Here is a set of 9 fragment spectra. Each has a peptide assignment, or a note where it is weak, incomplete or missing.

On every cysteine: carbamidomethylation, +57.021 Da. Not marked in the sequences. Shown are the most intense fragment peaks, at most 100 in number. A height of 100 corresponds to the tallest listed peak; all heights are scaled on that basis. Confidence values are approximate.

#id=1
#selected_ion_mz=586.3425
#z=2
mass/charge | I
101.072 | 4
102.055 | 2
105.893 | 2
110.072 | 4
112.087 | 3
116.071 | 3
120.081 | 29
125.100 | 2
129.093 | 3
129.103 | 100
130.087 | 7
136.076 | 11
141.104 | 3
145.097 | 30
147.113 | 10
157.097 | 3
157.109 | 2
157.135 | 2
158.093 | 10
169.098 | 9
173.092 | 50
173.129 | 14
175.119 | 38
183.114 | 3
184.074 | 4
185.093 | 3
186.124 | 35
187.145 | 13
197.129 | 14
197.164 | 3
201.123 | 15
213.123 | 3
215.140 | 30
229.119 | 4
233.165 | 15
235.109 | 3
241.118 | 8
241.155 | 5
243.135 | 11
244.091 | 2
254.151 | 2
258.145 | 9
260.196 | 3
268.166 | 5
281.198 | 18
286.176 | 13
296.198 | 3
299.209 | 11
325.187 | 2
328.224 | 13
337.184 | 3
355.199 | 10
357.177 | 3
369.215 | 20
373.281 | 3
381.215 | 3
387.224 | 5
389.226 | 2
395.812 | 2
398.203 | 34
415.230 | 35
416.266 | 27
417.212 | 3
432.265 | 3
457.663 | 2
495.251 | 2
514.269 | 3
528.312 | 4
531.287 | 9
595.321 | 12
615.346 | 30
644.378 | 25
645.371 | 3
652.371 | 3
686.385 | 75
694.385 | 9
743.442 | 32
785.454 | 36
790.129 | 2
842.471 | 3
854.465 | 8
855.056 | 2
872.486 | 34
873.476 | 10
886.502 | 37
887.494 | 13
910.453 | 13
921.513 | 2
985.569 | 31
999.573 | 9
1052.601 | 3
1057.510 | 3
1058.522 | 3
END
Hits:
#1 TALTVASIPE(+14.02)R [90%]
Error: +8.2 ppm
Cleavages seen: 8 of 10
Interpreted peaks:
y1	175.119
y3	415.230
y4	528.312
y5	615.346
y6	686.385
y7	785.454
y8	886.502
b2	173.092
b3	286.176
b4	387.224
y1-H2O	157.109
y1-NH3	158.093
y3-NH3	398.203
y10-H2O	1052.601
b3-H2O	268.166
b4-H2O	369.215
a2	145.097
int(VAS)	258.145
imm(R-NH3)	112.087

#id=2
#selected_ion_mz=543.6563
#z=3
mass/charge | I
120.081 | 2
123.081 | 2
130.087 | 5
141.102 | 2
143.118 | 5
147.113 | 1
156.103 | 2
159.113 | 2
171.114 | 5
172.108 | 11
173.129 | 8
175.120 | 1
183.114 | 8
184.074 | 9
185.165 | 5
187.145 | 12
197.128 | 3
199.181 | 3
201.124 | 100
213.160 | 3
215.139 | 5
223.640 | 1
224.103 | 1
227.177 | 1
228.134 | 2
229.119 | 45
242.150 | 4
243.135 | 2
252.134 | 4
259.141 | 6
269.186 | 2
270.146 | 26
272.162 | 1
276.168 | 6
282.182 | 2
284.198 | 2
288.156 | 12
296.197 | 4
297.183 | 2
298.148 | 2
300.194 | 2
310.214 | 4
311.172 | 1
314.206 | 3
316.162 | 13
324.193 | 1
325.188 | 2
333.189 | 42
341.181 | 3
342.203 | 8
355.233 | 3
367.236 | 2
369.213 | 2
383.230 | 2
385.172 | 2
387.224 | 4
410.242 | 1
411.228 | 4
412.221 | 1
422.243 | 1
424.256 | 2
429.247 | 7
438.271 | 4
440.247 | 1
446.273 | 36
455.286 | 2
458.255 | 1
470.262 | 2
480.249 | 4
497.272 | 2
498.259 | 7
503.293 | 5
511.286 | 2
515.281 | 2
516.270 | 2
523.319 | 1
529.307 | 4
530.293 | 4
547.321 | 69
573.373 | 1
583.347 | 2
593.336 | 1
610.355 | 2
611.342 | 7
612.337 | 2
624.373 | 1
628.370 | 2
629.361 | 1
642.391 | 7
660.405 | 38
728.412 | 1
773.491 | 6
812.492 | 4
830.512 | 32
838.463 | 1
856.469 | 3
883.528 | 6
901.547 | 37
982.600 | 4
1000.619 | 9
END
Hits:
#1 DLISSLVAGLLTIGSR(+14.02) [85%]
Error: -2.3 ppm
Cleavages seen: 12 of 15
Interpreted peaks:
y2	276.168
y3	333.189
y4	446.273
y4++	223.640
y5	547.321
y6	660.405
y7	773.491
y8	830.512
y9	901.547
y10	1000.619
b2	229.119
b3	342.203
b5	516.270
y1-NH3	172.108
y2-NH3	259.141
y3-NH3	316.162
y4-NH3	429.247
y5-H2O	529.307
y5-NH3	530.293
y6-H2O	642.391
y10-H2O	982.600
b3-H2O	324.193
b4-H2O	411.228
b5-H2O	498.259
b6-H2O	611.342
b9-H2O	838.463
a2	201.124
a3	314.206
int(VA-CO)	143.118
int(VA)	171.114
int(LV-CO)	185.165
int(LT-CO)	187.145
int(LT-H2O)	197.128
int(LI-CO)	199.181
int(LV)	213.160
int(LT)	215.139
int(LI)	227.177
int(VAG)	228.134
int(AGL)	242.150
int(ISS-H2O)	270.146
int(TIG)	272.162
int(SLV-H2O)	282.182
int(LVA)	284.198
int(ISS)	288.156
int(SLV)	300.194
int(AGLL)	355.233
int(SSLV)	387.224

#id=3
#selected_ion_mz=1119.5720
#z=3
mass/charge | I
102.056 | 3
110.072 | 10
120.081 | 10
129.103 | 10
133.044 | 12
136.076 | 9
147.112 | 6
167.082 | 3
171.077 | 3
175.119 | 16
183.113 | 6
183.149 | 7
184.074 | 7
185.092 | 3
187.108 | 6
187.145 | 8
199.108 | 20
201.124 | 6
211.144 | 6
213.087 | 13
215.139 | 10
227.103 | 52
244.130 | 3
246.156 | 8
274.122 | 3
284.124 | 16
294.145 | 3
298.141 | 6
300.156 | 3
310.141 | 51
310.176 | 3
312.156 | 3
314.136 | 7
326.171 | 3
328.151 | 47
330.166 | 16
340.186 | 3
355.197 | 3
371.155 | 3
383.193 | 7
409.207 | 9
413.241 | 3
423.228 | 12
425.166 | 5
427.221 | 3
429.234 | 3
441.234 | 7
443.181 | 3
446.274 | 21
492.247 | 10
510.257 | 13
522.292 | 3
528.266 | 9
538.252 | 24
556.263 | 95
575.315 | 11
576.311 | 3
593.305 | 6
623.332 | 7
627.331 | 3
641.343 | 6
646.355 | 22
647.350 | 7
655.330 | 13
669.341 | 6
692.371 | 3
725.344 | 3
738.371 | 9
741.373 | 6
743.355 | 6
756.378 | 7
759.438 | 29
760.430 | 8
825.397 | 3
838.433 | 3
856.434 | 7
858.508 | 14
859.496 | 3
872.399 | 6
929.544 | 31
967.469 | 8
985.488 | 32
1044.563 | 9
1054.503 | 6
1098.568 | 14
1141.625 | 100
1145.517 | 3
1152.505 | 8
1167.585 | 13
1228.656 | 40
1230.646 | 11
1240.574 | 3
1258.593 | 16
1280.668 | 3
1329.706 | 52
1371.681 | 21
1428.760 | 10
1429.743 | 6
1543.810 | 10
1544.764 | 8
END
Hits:
#1 IPESLTSQELCIPETLDVTSPDAVLAETVAR picked at isotope +2 [98%]
Cleavages seen: 23 of 30
Interpreted peaks:
y1	175.119
y2	246.156
y4	446.274
y5	575.315
y6	646.355
y7	759.438
y8	858.508
y9	929.544
y10	1044.563
y11	1141.625
y12	1228.656
y13	1329.706
y14	1428.760
y15	1543.810
b2	211.144
b3	340.186
b4	427.221
b6	641.343
b8	856.434
b9	985.488
b10	1098.568
b11	1258.593
b12	1371.681
b4-H2O	409.207
b5-H2O	522.292
b6-H2O	623.332
b8-H2O	838.433
b9-H2O	967.469
b11-H2O	1240.574
a2	183.149
int(SP-H2O)	167.082
int(SL-H2O)	183.113
int(SP)	185.092
int(LT-CO)	187.145
int(PE-CO)	199.108
int(SL)	201.124
int(PD)	213.087
int(LT)	215.139
int(PE)	227.103
int(LC)	274.122
int(PDA)	284.124
int(PET-H2O)	310.141
int(ESL-H2O)	312.156
int(PES)	314.136
int(PET)	328.151
int(ESL)	330.166
int(SPDA)	371.155
int(PDAV)	383.193
int(VLAE)	413.241
int(TLDV)	429.234
int(IPET)	441.234
int(PESLT)	528.266
int(PETLD)	556.263
int(PETLDV)	655.330
imm(E)	102.056
imm(C(cam))	133.044

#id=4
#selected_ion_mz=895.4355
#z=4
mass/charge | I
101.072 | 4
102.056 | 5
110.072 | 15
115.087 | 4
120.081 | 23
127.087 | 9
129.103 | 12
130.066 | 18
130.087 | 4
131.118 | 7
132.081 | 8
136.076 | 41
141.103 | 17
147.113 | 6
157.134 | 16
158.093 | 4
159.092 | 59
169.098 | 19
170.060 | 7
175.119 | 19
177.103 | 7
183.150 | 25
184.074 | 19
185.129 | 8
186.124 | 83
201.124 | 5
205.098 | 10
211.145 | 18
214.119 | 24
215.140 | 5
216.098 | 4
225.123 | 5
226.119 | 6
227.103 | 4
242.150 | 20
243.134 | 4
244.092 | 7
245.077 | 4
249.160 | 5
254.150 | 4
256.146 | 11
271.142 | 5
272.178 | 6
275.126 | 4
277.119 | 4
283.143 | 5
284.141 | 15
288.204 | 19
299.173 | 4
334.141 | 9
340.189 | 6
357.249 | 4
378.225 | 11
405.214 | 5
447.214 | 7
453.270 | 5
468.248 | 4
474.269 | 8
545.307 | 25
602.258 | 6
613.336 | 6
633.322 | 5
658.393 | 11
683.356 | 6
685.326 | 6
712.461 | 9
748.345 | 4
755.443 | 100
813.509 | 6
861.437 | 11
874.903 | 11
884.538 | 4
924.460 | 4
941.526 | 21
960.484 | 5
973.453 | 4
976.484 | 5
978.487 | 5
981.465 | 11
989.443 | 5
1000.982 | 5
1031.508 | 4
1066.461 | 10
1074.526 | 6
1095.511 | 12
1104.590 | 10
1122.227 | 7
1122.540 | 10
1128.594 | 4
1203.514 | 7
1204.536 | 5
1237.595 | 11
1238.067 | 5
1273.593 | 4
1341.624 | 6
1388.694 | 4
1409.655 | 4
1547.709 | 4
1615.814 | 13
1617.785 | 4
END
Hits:
#1 NVGFELVHHEDLADRNDPMPWYWPIAGELR picked at isotope +2 [90%]
Cleavages seen: 13 of 29
Interpreted peaks:
y1	175.119
y2	288.204
y4	474.269
y5	545.307
y6	658.393
y7	755.443
y7++	378.225
y8	941.526
y9	1104.590
y13	1615.814
y23++	1409.655
b2	214.119
b3	271.142
b17++	981.465
b19++	1095.511
y1-NH3	158.093
a2	186.124
int(LA-CO)	157.134
int(GF-CO)	177.103
int(PI-CO)	183.150
int(LA)	185.129
int(GF)	205.098
int(PI)	211.145
int(EL-CO)	215.140
int(EL-H2O)	225.123
int(IAG)	242.150
int(EL)	243.134
int(ED)	245.077
int(PW-CO)	256.146
int(HH)	275.126
int(FE)	277.119
int(PW)	284.141
int(GFE)	334.141
int(PIAGE)	468.248
imm(E)	102.056
imm(H)	110.072
imm(F)	120.081
imm(Y)	136.076
imm(W)	159.092

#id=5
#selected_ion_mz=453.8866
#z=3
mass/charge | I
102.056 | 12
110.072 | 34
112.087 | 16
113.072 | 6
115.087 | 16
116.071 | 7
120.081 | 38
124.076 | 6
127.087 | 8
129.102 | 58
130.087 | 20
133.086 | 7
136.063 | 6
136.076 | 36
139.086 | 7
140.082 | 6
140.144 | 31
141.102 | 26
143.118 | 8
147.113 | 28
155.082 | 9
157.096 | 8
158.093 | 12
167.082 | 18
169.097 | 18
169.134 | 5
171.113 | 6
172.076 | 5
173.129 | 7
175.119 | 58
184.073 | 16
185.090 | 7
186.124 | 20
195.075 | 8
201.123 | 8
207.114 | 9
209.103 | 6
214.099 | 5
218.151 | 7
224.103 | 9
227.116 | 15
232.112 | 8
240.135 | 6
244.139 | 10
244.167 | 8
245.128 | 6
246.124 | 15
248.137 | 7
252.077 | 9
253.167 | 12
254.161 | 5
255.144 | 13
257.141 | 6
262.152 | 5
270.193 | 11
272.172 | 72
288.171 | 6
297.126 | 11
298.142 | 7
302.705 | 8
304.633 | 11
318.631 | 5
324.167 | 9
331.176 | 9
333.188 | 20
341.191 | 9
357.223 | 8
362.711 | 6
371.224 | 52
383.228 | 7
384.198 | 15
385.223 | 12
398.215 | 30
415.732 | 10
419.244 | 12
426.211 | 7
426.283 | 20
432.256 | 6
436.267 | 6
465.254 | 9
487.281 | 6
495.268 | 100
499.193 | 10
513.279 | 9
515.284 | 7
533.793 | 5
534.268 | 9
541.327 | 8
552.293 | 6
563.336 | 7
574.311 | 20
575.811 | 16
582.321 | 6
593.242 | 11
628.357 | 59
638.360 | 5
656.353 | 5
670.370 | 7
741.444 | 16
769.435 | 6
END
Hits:
#1 SRSRSYSGSESR picked at isotope +1 [65%]
Interpreted peaks:
y1	175.119
y2	262.152
b2	244.139
b3	331.176
b4	487.281
b5	574.311
y1-NH3	158.093
y2-NH3	245.128
b2-NH3	227.116
imm(E)	102.056
imm(R-NH3)	112.087
imm(Y)	136.076

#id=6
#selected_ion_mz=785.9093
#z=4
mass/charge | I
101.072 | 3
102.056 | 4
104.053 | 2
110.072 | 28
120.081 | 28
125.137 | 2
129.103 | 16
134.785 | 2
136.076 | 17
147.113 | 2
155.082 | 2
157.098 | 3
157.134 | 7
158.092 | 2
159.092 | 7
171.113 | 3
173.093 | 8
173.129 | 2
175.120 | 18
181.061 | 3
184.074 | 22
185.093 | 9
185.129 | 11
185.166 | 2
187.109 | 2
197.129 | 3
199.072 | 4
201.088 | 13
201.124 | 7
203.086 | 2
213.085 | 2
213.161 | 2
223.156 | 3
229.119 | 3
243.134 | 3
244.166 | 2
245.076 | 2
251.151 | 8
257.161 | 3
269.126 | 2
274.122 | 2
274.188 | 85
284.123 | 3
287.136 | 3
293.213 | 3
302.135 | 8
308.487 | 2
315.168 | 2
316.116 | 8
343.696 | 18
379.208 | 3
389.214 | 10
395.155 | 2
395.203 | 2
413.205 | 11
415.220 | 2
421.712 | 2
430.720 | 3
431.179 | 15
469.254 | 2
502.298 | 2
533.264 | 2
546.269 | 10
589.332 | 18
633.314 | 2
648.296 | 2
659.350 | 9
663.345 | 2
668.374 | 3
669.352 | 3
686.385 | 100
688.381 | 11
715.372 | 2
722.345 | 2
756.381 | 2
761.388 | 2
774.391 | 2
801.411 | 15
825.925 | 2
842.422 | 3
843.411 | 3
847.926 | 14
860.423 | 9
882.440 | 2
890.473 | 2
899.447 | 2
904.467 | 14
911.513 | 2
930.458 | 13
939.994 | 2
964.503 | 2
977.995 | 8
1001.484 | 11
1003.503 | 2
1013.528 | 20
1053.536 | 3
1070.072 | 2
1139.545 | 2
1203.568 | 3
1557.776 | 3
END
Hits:
#1 KSQAMLNSIDDLLQHLFALAEDPSIDVR picked at isotope +1 [99%]
Cleavages seen: 19 of 27
Interpreted peaks:
y1	175.120
y2	274.188
y3	389.214
y4	502.298
y5	589.332
y6	686.385
y6++	343.696
y7	801.411
y8	930.458
y9	1001.484
b5	546.269
b6	659.350
b8	860.423
b8++	430.720
b11	1203.568
b13++	715.372
b14	1557.776
b15++	847.926
b16++	904.467
b17++	977.995
b18++	1013.528
b19++	1070.072
y1-NH3	158.092
y2-NH3	257.161
y6-H2O	668.374
y6-NH3	669.352
b7-NH3	756.381
b8-H2O	842.422
b8-NH3	843.411
b8-H2O++	421.712
int(PS-CO)	157.098
int(AL-CO)	157.134
int(AE-CO)	173.093
int(SI-CO)	173.129
int(PS)	185.093
int(AL)	185.129
int(AE)	201.088
int(SI)	201.124
int(AM)	203.086
int(DP)	213.085
int(HL-CO)	223.156
int(ID)	229.119
int(ED)	245.076
int(HL)	251.151
int(SQA-H2O)	269.126
int(SQA)	287.136
int(LNS)	315.168
int(AED)	316.116
int(LQH)	379.208
int(DPSI)	413.205
int(SIDV)	415.220
int(SIDD)	431.179
int(HLFA)	469.254
imm(Q)	101.072
imm(E)	102.056
imm(M)	104.053
imm(H)	110.072
imm(F)	120.081

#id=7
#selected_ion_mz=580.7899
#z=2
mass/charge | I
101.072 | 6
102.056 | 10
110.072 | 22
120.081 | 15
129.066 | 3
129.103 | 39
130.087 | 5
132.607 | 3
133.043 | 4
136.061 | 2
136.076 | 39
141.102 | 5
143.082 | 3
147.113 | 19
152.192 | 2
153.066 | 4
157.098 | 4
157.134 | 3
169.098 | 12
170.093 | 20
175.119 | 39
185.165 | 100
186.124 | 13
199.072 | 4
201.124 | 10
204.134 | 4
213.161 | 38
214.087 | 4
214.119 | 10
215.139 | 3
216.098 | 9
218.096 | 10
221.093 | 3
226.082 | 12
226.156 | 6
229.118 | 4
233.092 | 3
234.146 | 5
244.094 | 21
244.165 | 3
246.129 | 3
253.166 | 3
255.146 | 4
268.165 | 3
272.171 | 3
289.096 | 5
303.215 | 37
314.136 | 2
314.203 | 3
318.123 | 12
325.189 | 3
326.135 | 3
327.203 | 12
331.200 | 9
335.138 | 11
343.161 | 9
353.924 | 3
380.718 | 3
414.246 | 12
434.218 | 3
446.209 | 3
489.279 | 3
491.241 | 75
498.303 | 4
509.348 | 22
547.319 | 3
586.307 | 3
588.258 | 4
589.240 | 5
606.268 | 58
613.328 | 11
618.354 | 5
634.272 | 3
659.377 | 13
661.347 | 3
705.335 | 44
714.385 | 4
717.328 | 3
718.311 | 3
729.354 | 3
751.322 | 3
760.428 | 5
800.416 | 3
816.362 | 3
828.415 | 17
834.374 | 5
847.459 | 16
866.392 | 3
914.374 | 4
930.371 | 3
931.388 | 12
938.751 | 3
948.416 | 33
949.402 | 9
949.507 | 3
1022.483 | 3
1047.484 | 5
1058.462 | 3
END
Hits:
#1 IVNEVN(+0.98)GVCR [99%]
Error: -0.3 ppm
Cleavages seen: 8 of 9
Interpreted peaks:
y1	175.119
y3	434.218
y4	491.241
y5	606.268
y6	705.335
y7	834.374
y8	948.416
y9	1047.484
b2	213.161
b3	327.203
y2-NH3	318.123
y5-NH3	589.240
y7-H2O	816.362
y8-NH3	931.388
a2	185.165
int(GV-CO)	129.103
int(GV)	157.098
int(VN-CO)	186.124
int(EV-CO)	201.124
int(VN)	214.119
int(NE-CO)	216.098
int(NE-H2O)	226.082
int(EV)	229.118
int(NE)	244.094
int(VNE)	343.161
imm(E)	102.056
imm(C(cam))	133.043

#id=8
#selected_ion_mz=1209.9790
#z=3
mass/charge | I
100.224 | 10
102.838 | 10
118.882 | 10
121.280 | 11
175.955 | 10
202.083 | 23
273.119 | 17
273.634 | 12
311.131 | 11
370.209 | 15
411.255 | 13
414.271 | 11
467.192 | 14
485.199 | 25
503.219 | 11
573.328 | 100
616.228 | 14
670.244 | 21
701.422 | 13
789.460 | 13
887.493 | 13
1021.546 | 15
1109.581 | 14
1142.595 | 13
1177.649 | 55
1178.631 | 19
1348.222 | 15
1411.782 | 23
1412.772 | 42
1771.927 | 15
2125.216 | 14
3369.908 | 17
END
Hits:
#1 SNATEMAVGAGIAVAGALGAAAAAVADKVTEVSKPVTEK picked at isotope +2 [60%]
Interpreted peaks:
y5	573.328
y6	701.422
y21++	1021.546
y25++	1177.649
y31++	1411.782
b2	202.083
b3	273.119
b5	503.219
b5-H2O	485.199
b6-H2O	616.228

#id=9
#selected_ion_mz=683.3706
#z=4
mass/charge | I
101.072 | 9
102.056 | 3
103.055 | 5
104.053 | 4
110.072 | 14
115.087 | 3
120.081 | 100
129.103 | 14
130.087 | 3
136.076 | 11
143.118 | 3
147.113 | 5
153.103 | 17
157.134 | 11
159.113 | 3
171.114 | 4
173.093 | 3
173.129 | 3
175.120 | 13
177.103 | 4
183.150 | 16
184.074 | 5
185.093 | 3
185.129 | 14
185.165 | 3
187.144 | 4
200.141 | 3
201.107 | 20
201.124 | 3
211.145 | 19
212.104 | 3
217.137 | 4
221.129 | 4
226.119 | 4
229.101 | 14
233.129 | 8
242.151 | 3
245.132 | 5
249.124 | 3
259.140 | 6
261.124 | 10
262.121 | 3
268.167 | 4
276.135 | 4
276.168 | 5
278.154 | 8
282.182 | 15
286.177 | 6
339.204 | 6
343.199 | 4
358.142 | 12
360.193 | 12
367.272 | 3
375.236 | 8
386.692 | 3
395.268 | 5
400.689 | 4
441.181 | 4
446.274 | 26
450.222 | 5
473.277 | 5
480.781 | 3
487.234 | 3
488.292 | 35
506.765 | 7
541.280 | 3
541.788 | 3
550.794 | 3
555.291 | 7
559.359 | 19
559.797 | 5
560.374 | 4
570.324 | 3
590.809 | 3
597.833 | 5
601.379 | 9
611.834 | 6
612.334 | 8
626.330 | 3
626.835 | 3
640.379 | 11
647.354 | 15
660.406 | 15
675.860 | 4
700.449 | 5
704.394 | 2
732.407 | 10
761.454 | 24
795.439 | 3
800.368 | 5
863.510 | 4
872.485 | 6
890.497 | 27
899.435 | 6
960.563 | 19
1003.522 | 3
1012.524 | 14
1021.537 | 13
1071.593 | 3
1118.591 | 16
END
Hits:
#1 AKENYGHVLPLALGFPMETTIAVTR picked at isotope +2 [99%]
Cleavages seen: 18 of 24
Interpreted peaks:
y1	175.120
y2	276.168
y3	375.236
y4	446.274
y5	559.359
y6	660.406
y7	761.454
y8	890.497
y9	1021.537
y10	1118.591
y10++	559.797
b2	200.141
b7	800.368
b7++	400.689
b8	899.435
b8++	450.222
b9	1012.524
b9++	506.765
b10++	555.291
b11++	611.834
b12++	647.354
b14++	732.407
y2-NH3	259.140
y8-H2O	872.485
y9-H2O	1003.522
y10-H2O++	550.794
int(LG-CO)	143.118
int(LA-CO)	157.134
int(LG)	171.114
int(VT-CO)	173.129
int(LP-CO)	183.150
int(LA)	185.129
int(PM-CO)	201.107
int(VT)	201.124
int(LP)	211.145
int(PM)	229.101
int(ALG)	242.151
int(TIA-H2O)	268.167
int(PLA)	282.182
int(TIA)	286.177
int(PME)	358.142
int(LPLA)	395.268
imm(E)	102.056
imm(M)	104.053
imm(H)	110.072
imm(F)	120.081
imm(Y)	136.076
b11++ isotope	612.334

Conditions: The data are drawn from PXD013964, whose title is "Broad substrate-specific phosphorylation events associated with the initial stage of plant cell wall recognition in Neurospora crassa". The sample was sourced from Neurospora crassa. Digestion enzyme: trypsin. Instrument = Q Exactive.